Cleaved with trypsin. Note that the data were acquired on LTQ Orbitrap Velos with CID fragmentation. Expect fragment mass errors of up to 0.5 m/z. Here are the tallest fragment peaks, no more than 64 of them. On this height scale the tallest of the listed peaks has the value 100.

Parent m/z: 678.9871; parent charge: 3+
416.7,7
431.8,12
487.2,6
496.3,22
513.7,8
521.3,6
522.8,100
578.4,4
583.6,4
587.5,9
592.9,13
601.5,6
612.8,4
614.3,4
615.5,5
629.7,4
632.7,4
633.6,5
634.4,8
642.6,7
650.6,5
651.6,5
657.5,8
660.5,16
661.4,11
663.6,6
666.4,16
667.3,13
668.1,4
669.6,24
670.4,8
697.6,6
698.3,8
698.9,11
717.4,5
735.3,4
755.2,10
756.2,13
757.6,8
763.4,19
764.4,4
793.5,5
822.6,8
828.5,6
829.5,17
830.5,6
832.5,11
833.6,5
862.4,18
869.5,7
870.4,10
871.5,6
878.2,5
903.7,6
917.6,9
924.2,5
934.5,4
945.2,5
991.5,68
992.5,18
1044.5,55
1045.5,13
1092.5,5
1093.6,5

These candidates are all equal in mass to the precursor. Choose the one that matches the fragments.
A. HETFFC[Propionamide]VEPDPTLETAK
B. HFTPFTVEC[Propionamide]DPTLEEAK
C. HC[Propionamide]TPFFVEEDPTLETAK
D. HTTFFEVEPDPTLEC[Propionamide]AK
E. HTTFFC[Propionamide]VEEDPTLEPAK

Choose D, HTTFFEVEPDPTLEC[Propionamide]AK. The counts of b and y ions that match are 1 for A, 2 for B, 5 for C, 18 for D and 7 for E.

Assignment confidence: 99%
Ion assignments:
521.3: y4
634.4: y5
832.5: y7
416.7: y7++
1044.5: y9
522.8: y9++
587.5: y10++
487.2: b4
763.4: b6
862.4: b7
431.8: b7++
991.5: b8
496.3: b8++
822.6: b14++
717.4: y6-H2O
764.4: b6 iso1
833.6: y7 iso1
992.5: b8 iso1
1045.5: y9 iso1